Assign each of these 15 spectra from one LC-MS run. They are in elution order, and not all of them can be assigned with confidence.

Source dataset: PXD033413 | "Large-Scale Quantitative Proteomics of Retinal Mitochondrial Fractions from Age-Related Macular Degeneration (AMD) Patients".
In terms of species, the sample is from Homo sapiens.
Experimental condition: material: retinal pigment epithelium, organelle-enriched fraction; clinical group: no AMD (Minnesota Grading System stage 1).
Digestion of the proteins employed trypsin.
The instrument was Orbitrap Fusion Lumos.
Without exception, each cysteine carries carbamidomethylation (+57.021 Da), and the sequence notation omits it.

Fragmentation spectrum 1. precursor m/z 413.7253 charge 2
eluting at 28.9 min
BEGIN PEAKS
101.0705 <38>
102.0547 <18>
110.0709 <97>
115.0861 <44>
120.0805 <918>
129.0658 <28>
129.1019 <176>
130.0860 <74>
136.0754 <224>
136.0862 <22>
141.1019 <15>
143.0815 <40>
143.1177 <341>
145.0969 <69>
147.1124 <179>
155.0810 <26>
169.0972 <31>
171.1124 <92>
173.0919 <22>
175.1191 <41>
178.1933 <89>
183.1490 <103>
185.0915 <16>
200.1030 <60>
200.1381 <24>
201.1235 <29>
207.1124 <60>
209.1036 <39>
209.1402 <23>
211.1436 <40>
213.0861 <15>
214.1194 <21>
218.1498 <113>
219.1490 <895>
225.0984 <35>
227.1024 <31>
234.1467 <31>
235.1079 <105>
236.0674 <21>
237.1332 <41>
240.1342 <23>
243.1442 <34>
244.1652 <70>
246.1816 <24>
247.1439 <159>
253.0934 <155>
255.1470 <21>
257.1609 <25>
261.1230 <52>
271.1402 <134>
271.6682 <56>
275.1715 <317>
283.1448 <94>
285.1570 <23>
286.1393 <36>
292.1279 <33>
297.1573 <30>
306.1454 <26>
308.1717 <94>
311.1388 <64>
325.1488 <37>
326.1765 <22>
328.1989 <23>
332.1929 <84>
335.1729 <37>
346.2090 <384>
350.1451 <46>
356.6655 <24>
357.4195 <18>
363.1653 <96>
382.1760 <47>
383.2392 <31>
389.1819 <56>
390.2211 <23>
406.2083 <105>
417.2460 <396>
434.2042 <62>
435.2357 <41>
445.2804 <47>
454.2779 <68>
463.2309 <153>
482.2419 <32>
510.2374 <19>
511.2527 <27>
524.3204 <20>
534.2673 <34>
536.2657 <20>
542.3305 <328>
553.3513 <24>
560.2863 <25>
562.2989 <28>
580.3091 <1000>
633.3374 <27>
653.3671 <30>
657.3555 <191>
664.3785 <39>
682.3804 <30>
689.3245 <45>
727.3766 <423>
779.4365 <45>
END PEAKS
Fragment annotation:
* 147.1124 = y1
* 218.1498 = y2
* 275.1715 = y3
* 346.2090 = y4
* 417.2460 = y5
* 580.3091 = y6
* 727.3766 = y7
* 247.1439 = b2
* 129.1019 = y1-18
* 130.0860 = y1-17
* 200.1381 = y2-18
* 201.1235 = y2-17
* 257.1609 = y3-18
* 328.1989 = y4-18
* 463.2309 = b4-18
* 534.2673 = b5-18
* 219.1490 = a2
* 101.0705 = internal AG-28
* 115.0861 = internal AA-28
* 129.0658 = internal AG
* 143.0815 = internal AA
* 200.1030 = internal AAG
* 207.1124 = internal YA-28
* 235.1079 = internal YA
* 271.1402 = internal AAGA
* 283.1448 = internal FY-28
* 306.1454 = internal YAA
* 311.1388 = internal FY
* 363.1653 = internal YAAG
* 382.1760 = internal FYA
* 120.0805 = immonium F
* 136.0754 = immonium Y
Top candidate: VFYAAGAK
How sure: 0.99
PTMs: none
Backbone bonds with an ion: 7 of 7
Organism: Homo sapiens
Further peaks fit a co-eluting peptide: DHPLPEVAHVK (3+, m/z 414.56): y2 246.1816, b2 253.0934, b3 350.1451, y3 383.2392, y4 454.2779, b5 560.2863, b6 689.3245, y7 779.4365

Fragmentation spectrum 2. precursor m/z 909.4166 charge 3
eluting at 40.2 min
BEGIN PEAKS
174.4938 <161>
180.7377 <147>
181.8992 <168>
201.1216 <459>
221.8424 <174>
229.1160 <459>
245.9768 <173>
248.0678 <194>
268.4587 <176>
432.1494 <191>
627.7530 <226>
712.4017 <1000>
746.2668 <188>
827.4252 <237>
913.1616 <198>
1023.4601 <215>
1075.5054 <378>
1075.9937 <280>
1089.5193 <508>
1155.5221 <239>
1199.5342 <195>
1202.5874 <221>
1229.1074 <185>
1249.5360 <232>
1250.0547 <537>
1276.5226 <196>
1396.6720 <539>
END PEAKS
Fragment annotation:
* 712.4017 = y7
* 827.4252 = y8
* 1089.5193 = y10
* 1202.5874 = y11
* 1396.6720 = y13
* 1075.5054 = y20^2
* 1155.5221 = y21^2
* 1249.5360 = y23^2
* 229.1160 = b2
* 1023.4601 = y19-17^2
* 201.1216 = a2
* 248.0678 = internal SC
Top candidate: VETSCSQCGAHLGHIFDDGPRPTGK
How sure: 0.90
PTMs: only the fixed ones
Backbone bonds with an ion: 8 of 24
Organism: Homo sapiens

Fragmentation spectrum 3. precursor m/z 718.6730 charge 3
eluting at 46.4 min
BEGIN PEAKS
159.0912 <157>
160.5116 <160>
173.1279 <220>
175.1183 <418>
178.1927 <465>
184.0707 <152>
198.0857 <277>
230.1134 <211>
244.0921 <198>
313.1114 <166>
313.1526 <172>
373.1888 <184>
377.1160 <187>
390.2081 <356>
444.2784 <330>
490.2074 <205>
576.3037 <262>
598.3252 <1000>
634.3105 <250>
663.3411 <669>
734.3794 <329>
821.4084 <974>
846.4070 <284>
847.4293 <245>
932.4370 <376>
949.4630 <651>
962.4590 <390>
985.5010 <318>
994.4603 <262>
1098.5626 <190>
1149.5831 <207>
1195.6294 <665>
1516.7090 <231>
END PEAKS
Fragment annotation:
* 175.1183 = y1
* 390.2081 = y4
* 576.3037 = y6
* 663.3411 = y7
* 734.3794 = y8
* 821.4084 = y9
* 949.4630 = y10
* 1149.5831 = y12
* 377.1160 = b3
* 932.4370 = y10-17
* 230.1134 = internal TQ
Top candidate: CSELTQSQASLQSASSVGSAR
How sure: 0.90
PTMs: only the fixed ones
Backbone bonds with an ion: 9 of 20
Organism: Homo sapiens

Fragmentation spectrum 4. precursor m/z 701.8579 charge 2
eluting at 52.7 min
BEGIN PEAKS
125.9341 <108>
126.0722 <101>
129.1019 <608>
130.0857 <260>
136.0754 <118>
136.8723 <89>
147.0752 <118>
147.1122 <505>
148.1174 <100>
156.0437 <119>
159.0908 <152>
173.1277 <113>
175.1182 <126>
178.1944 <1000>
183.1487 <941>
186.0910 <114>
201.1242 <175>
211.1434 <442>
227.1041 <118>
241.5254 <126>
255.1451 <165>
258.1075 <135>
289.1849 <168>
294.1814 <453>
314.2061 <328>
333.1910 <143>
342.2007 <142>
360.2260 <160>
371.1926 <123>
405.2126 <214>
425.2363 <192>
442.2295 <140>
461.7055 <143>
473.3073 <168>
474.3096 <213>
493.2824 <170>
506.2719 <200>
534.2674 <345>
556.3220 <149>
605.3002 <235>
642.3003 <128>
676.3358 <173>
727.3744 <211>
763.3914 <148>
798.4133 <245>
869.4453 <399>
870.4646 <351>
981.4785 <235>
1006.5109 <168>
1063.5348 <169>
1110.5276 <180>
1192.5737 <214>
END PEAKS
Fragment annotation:
* 147.1122 = y1
* 727.3744 = y6
* 798.4133 = y7
* 605.3002 = b5
* 676.3358 = b6
* 763.3914 = b7
* 129.1019 = y1-18
* 130.0857 = y1-17
* 159.0908 = immonium W
* 148.1174 = y1 isotope
Top candidate: AFIWSASLNEHK
How sure: 0.90
PTMs: none
Backbone bonds with an ion: 4 of 11
Organism: Homo sapiens

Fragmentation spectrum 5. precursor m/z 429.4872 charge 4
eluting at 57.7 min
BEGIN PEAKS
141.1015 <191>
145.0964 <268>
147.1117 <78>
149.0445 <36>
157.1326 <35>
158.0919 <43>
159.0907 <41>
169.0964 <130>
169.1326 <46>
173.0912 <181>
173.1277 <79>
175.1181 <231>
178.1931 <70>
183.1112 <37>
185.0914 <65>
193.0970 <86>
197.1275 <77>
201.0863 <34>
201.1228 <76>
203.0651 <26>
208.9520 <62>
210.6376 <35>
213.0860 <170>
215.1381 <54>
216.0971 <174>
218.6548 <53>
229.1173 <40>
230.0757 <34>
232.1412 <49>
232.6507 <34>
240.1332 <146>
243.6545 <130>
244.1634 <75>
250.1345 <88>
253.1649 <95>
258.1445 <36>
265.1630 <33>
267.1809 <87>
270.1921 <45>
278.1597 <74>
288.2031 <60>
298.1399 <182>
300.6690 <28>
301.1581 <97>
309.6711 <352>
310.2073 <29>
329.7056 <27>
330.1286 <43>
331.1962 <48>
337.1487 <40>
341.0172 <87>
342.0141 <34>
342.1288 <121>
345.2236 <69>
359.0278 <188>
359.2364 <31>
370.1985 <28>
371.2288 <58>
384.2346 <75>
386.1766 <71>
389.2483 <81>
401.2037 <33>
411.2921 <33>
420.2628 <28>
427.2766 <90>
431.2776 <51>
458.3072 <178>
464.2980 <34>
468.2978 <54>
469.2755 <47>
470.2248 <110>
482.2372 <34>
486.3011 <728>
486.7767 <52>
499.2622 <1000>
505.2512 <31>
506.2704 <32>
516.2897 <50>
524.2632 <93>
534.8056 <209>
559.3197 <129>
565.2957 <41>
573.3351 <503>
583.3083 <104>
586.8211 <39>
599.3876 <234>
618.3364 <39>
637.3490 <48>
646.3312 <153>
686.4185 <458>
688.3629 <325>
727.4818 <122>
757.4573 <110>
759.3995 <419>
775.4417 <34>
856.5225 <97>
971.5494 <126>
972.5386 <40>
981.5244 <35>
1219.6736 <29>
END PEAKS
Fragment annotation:
* 175.1181 = y1
* 288.2031 = y2
* 389.2483 = y3
* 486.3011 = y4
* 243.6545 = y4^2
* 599.3876 = y5
* 727.4818 = y6
* 856.5225 = y7
* 971.5494 = y8
* 534.8056 = y9^2
* 270.1921 = b2
* 384.2346 = b3
* 499.2622 = b4
* 250.1345 = b4^2
* 646.3312 = b5
* 158.0919 = y1-17
* 468.2978 = y4-18
* 469.2755 = y4-17
* 253.1649 = b2-17
* 482.2372 = b4-17
* 618.3364 = a5
* 342.1288 = internal PDE
* 371.2288 = internal EKI
* 386.1766 = internal RND
* 470.2248 = internal PDEK
* 583.3083 = internal PDEKI
Top candidate: LRNDFPDEKIPTLR isolated at M+1
How sure: 0.90
PTMs: none
Backbone bonds with an ion: 12 of 13
Further peaks fit a co-eluting peptide: TAIDLIGR (2+, m/z 429.75): b2 173.0912, y2 232.1412, y3 345.2236, b4 401.2037, y4 458.3072, y5 573.3351, y6 686.4185, y7 757.4573

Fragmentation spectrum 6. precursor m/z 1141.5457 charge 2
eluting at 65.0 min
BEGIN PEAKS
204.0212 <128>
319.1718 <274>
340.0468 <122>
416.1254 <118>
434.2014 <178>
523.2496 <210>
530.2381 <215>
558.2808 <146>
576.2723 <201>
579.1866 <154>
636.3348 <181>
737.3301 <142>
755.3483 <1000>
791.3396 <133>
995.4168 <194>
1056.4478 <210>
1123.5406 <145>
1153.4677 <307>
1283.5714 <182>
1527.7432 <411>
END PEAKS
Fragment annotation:
* 530.2381 = y4
* 755.3483 = y6
* 1056.4478 = y8
* 1283.5714 = y10
* 558.2808 = b5
* 1527.7432 = b13
* 737.3301 = y6-18
* 576.2723 = y9-18^2
Top candidate: KTVNDELQANIWDPQHMDK
How sure: 0.90
PTMs: none
Backbone bonds with an ion: 5 of 18
Organism: Homo sapiens

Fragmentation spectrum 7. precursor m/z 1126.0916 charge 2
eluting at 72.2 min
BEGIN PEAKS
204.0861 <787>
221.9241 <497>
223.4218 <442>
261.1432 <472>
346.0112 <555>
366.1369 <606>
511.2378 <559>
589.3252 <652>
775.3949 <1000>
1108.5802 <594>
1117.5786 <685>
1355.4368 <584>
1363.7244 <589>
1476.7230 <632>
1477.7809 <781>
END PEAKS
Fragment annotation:
* 589.3252 = y6
* 775.3949 = y8
* 1363.7244 = b12
* 1117.5786 = p-17^2
Top candidate: LSVLNNSHTHFILADNGTLGK
How sure: 0.60

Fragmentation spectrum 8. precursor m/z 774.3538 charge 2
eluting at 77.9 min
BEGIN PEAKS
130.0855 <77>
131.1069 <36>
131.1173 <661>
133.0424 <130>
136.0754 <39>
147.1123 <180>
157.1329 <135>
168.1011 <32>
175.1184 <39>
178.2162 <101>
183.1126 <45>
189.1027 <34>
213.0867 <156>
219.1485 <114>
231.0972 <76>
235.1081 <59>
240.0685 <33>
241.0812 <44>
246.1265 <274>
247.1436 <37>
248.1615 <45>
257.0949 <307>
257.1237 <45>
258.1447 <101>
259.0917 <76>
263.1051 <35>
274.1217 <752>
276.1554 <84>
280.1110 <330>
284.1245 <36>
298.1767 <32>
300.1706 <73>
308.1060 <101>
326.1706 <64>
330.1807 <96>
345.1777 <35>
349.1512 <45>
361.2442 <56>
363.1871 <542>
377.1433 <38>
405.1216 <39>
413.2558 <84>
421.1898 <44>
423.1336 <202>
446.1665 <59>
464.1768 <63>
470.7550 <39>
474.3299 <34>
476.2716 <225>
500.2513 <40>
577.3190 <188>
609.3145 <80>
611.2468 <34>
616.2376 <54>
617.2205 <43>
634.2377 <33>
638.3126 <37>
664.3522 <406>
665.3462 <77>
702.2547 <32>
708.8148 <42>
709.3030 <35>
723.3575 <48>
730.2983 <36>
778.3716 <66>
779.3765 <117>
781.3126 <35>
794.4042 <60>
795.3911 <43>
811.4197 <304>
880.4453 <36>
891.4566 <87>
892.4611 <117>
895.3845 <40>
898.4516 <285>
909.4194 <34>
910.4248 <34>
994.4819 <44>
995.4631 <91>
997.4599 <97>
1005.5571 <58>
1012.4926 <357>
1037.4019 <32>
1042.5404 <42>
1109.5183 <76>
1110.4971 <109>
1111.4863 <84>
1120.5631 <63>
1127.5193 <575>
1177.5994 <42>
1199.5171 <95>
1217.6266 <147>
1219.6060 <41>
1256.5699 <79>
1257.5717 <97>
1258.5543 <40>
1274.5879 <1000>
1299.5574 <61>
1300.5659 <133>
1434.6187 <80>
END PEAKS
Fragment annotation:
* 147.1123 = y1
* 276.1554 = y2
* 363.1871 = y3
* 476.2716 = y4
* 577.3190 = y5
* 664.3522 = y6
* 811.4197 = y7
* 898.4516 = y8
* 1012.4926 = y9
* 1127.5193 = y10
* 1274.5879 = y11
* 1434.6187 = y12
* 274.1217 = b2
* 421.1898 = b3
* 130.0855 = y1-17
* 258.1447 = y2-18
* 345.1777 = y3-18
* 880.4453 = y8-18
* 994.4819 = y9-18
* 995.4631 = y9-17
* 1109.5183 = y10-18
* 1110.4971 = y10-17
* 1256.5699 = y11-18
* 1257.5717 = y11-17
* 708.8148 = y12-18^2
* 709.3030 = y12-17^2
* 246.1265 = a2
* 235.1081 = internal SF
* 280.1110 = internal CF-28
* 308.1060 = internal CF
* 349.1512 = internal NSF
* 377.1433 = internal FDN
* 423.1336 = internal CFD
* 464.1768 = internal FDNS
* 133.0424 = immonium C(cam)
Top candidate: LCFDNSFSTISEK
How sure: 0.99
PTMs: only the fixed ones
Backbone bonds with an ion: 12 of 12
Organism: Homo sapiens

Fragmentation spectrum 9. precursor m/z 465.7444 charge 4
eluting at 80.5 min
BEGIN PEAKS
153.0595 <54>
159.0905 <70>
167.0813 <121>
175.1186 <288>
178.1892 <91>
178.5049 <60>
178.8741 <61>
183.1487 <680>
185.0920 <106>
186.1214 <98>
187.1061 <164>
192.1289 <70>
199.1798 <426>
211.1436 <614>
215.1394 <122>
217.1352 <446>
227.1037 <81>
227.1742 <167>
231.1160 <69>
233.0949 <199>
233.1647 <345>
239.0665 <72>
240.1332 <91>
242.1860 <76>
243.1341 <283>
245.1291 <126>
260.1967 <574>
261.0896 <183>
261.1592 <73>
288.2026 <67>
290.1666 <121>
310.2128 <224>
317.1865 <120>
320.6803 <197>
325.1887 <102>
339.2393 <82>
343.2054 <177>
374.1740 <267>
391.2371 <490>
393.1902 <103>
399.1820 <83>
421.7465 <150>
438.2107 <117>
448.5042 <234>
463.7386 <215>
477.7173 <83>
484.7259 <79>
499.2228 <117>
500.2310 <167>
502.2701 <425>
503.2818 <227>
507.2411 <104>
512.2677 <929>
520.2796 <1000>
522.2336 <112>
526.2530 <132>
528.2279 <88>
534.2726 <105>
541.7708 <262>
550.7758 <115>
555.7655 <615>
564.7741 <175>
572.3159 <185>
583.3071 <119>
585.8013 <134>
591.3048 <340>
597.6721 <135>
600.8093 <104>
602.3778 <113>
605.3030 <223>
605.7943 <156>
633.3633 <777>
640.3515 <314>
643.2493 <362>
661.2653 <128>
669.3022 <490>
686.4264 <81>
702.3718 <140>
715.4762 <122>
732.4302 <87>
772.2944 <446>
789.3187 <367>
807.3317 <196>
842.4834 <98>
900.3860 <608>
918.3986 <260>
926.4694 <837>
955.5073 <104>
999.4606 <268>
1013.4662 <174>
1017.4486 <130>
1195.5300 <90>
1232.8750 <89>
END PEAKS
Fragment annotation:
* 260.1967 = y2
* 391.2371 = y3
* 520.2796 = y4
* 633.3633 = y5
* 317.1865 = y5^2
* 732.4302 = y6
* 261.0896 = b2
* 661.2653 = b5
* 918.3986 = b7
* 564.7741 = b9^2
* 242.1860 = y2-18
* 502.2701 = y4-18
* 399.1820 = b3-18
* 528.2279 = b4-18
* 643.2493 = b5-18
* 772.2944 = b6-18
* 900.3860 = b7-18
* 499.2228 = b8-18^2
* 555.7655 = b9-18^2
* 605.3030 = b10-18^2
* 605.7943 = b10-17^2
* 233.0949 = a2
* 310.2128 = internal PLV
* 339.2393 = internal KPL
* 374.1740 = internal LEM
Top candidate: EMREDEKPLVLEMLK
How sure: 0.99
PTMs: none
Backbone bonds with an ion: 8 of 14
Organism: Homo sapiens

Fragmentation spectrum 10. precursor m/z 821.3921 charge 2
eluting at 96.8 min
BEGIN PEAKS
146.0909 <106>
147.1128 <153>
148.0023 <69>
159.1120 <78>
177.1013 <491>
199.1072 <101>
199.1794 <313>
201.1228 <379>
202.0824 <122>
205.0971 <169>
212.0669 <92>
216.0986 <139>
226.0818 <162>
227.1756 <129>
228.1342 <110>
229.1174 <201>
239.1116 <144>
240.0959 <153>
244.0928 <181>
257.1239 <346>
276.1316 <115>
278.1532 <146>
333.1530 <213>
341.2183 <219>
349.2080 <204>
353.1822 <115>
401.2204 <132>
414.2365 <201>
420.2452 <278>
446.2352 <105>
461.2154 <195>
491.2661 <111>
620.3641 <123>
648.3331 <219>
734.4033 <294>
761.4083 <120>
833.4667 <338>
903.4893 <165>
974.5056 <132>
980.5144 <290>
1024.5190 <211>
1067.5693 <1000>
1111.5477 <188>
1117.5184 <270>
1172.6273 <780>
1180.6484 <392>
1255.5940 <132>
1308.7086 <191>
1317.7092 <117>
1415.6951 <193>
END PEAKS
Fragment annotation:
* 147.1128 = y1
* 278.1532 = y2
* 491.2661 = y4
* 1024.5190 = y9
* 1111.5477 = y10
* 1255.5940 = y12
* 229.1174 = b2
* 201.1228 = a2
Top candidate: DLGTGSSGFTIDNVMK
How sure: 0.90
PTMs: none
Backbone bonds with an ion: 7 of 15
Organism: Homo sapiens
Further peaks fit a co-eluting peptide: GFQQISFVNSIATTK (2+, m/z 820.93): b2 205.0971, b3 333.1530, y3 349.2080, y4 420.2452, b4 461.2154, y6 620.3641, y7 734.4033, y8 833.4667, y10 1067.5693, y12 1308.7086

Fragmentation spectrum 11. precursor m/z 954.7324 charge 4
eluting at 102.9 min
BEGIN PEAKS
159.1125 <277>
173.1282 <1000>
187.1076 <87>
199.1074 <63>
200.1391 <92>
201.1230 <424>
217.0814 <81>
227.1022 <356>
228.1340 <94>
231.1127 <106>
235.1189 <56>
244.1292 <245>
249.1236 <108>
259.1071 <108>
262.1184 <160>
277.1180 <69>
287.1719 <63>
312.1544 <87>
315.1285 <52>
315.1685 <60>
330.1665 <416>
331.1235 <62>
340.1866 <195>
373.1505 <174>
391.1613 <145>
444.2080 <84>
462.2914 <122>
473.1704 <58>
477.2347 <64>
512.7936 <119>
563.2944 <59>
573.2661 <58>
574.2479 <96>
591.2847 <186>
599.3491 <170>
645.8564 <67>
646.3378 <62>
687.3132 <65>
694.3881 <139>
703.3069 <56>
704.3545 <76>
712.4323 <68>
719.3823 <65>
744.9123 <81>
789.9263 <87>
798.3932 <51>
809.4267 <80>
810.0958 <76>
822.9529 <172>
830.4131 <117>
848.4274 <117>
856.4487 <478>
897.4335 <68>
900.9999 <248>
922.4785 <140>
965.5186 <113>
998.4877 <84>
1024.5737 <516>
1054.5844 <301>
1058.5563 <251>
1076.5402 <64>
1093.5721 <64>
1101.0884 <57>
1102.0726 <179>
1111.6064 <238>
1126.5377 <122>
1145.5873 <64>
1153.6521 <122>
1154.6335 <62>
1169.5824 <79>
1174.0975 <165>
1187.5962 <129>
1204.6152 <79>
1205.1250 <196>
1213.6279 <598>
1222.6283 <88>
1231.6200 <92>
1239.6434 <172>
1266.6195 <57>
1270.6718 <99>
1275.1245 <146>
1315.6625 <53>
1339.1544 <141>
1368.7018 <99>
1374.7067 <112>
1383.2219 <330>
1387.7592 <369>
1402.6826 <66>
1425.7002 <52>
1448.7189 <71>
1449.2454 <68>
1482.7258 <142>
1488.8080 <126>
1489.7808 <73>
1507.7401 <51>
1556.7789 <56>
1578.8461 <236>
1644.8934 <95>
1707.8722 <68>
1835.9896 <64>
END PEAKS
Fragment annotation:
* 462.2914 = y4
* 599.3491 = y5
* 712.4323 = y6
* 1024.5737 = y9
* 512.7936 = y9^2
* 1111.6064 = y10
* 1368.7018 = y12
* 1578.8461 = y14
* 789.9263 = y14^2
* 1707.8722 = y15
* 1835.9896 = y16
* 1213.6279 = y21^2
* 809.4267 = y21^3
* 1383.2219 = y24^2
* 922.4785 = y24^3
* 1448.7189 = y25^2
* 1556.7789 = y27^2
* 201.1230 = b2
* 330.1665 = b3
* 477.2347 = b4
* 591.2847 = b5
* 704.3545 = b6
* 1222.6283 = y11-17
* 1204.6152 = y21-18^2
* 1205.1250 = y21-17^2
* 1374.7067 = y24-17^2
* 312.1544 = b3-18
* 573.2661 = b5-18
* 574.2479 = b5-17
* 173.1282 = a2
* 199.1074 = internal PT
* 200.1391 = internal NL-28
* 217.0814 = internal TD
* 227.1022 = internal PE
* 228.1340 = internal NL
* 249.1236 = internal EF-28
* 259.1071 = internal EF-18
* 262.1184 = internal FN
* 277.1180 = internal EF
* 340.1866 = internal PEI
* 373.1505 = internal EFN-18
* 391.1613 = internal EFN
* 444.2080 = internal NLTD
* 473.1704 = internal DMPE
* 563.2944 = internal PTNIH
* 719.3823 = internal PENHLK
Top candidate: TVEFNLTDMPEIPENHLKEPLEQSPTNIHTTLK
How sure: 0.99
PTMs: none
Backbone bonds with an ion: 17 of 32
Organism: Homo sapiens
Further peaks fit a co-eluting peptide: SVGASDGSSWEGVGVTPHVVVPAEEALAR (3+, m/z 955.14): b2 187.1076, b3 244.1292, y8 856.4487, y10 1054.5844, y11 1153.6521, y13 1387.7592, y14 1488.8080, y16 1644.8934

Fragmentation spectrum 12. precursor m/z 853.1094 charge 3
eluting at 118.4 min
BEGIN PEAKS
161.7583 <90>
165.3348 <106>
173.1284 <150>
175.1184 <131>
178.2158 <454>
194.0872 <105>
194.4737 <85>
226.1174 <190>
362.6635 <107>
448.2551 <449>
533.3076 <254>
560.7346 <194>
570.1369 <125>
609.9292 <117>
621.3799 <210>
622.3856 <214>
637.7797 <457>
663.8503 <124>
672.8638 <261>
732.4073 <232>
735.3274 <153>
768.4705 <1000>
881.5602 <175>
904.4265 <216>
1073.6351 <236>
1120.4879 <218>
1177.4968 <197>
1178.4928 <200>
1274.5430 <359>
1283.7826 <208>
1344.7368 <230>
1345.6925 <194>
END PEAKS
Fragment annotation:
* 175.1184 = y1
* 735.3274 = y7
* 1120.4879 = y12
* 560.7346 = y12^2
* 1177.4968 = y13
* 1274.5430 = y14
* 637.7797 = y14^2
* 1073.6351 = b12
* 1283.7826 = b14
* 226.1174 = internal PGA
* 533.3076 = internal PLPPGA
* 1178.4928 = y13 isotope
Top candidate: LGLLGSPLPPGAPLPGPGSGSGSACGQR
How sure: 0.60

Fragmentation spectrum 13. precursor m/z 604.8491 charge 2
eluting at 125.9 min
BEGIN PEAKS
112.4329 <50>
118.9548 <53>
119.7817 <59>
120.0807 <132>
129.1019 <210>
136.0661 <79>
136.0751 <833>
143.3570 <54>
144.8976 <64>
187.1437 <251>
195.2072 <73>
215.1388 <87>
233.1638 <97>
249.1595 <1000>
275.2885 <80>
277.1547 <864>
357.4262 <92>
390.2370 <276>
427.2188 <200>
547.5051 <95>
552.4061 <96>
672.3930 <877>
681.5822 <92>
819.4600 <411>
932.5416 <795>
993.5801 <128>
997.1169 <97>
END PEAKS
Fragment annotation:
* 672.3930 = y6
* 819.4600 = y7
* 932.5416 = y8
* 277.1547 = b2
* 390.2370 = b3
* 129.1019 = y1-18
* 249.1595 = a2
* 427.2188 = internal PSLE
* 120.0807 = immonium F
* 136.0751 = immonium Y
Top candidate: YLLFPSLEVK
How sure: 0.90
PTMs: none
Backbone bonds with an ion: 3 of 9
Organism: Homo sapiens

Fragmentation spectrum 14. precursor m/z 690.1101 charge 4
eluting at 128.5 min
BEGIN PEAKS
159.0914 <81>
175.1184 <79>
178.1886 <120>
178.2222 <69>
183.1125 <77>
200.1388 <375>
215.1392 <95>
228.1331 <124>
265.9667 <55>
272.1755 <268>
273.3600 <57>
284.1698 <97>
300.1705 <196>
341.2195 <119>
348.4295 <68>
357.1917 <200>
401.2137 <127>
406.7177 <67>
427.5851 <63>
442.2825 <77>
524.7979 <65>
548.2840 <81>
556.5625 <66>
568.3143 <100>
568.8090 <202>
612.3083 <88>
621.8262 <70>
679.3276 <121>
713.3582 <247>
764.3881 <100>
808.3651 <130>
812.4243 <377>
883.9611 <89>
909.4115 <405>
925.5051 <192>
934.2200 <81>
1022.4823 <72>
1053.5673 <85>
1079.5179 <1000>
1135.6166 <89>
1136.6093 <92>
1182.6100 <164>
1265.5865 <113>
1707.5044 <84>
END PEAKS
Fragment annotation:
* 284.1698 = y2
* 612.3083 = y5
* 713.3582 = y6
* 812.4243 = y7
* 406.7177 = y7^2
* 925.5051 = y8
* 1053.5673 = y9
* 1182.6100 = y10
* 883.9611 = y15^2
* 228.1331 = b2
* 341.2195 = b3
* 200.1388 = a2
Top candidate: NLLLGEHDVPLTCIEQIVTVNDHK
How sure: 0.90
PTMs: only the fixed ones
Backbone bonds with an ion: 10 of 23
Organism: Homo sapiens

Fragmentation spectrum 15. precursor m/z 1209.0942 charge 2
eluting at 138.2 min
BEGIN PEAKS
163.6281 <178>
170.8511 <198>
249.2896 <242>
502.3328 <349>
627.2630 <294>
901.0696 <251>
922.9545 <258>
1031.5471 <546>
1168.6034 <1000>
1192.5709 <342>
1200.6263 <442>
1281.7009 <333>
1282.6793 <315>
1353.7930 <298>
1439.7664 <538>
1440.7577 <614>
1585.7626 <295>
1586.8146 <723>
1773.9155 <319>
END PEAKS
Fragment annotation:
* 502.3328 = y4
* 1031.5471 = y9
* 1168.6034 = y10
* 1281.7009 = y11
* 1439.7664 = y13
* 1586.8146 = y14
* 627.2630 = b7-18
* 1440.7577 = y13 isotope
Top candidate: DSATAQAWFSAIHSNVNDLLTR
How sure: 0.90
PTMs: none
Backbone bonds with an ion: 6 of 21
Organism: Homo sapiens